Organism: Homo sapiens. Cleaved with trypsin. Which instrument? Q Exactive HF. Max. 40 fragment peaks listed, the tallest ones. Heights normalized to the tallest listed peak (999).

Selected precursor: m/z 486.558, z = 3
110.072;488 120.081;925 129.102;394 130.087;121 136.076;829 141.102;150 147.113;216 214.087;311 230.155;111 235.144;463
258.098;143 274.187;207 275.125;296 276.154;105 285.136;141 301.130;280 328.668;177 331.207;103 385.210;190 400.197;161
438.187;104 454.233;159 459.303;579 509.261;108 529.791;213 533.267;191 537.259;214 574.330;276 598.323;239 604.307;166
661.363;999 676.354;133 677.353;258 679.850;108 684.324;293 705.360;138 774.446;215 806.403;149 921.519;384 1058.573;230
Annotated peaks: {"y2": 274.187, "y5": 604.307, "y6": 705.360, "y7": 806.403, "a2": 141.102, "Imm-H": 110.072}
Interpretation: APWC[Carbamidomethyl]HTTNSQ[Deamidated]VR (0.50); else APWC[Carbamidomethyl]HTTN[Deamidated]SQVR (0.20)
These differ only in where the modification sits.
Measured neutral mass: 1456.652 Da